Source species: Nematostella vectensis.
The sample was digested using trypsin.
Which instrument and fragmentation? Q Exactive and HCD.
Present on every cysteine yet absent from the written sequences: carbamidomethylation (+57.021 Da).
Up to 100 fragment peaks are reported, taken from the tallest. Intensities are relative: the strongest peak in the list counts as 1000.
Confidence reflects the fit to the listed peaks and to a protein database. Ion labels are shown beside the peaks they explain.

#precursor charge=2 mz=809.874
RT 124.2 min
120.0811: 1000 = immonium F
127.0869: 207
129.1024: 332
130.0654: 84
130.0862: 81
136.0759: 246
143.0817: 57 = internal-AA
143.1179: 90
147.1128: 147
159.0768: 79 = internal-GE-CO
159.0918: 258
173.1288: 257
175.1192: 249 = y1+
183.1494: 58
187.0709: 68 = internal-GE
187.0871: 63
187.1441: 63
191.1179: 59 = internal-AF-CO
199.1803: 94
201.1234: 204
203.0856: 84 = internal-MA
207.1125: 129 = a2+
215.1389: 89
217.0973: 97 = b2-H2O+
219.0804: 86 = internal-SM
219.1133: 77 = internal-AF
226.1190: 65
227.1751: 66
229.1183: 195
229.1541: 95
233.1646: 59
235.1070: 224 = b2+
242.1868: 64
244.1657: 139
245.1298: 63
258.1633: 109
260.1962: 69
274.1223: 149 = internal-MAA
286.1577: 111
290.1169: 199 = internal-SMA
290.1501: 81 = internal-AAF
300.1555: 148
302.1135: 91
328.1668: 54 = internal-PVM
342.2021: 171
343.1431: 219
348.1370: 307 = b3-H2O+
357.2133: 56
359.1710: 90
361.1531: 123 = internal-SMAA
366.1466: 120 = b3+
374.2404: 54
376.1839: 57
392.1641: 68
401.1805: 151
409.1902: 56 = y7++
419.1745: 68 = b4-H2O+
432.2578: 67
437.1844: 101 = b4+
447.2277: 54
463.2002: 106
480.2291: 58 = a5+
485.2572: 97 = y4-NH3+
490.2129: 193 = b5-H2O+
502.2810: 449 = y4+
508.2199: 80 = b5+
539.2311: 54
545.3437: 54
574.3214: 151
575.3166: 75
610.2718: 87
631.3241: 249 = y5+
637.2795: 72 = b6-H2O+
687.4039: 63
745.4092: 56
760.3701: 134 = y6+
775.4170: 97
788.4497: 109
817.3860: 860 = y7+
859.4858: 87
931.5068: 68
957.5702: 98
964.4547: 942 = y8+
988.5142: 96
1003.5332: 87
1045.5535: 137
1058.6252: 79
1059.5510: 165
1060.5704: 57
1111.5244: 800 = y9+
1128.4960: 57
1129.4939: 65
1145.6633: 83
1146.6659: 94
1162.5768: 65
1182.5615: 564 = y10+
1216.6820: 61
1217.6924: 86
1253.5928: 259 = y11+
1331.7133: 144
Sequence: FSMAAFFGEEPVMR - 99%
PTMs: none
Molecular formula: C74H107N17O20S2
Theoretical neutral mass: 1617.7320 Da
Cleavages seen: 10 of 13
Observed mass: 1617.733 Da
Cleavage: one end was not made by the enzyme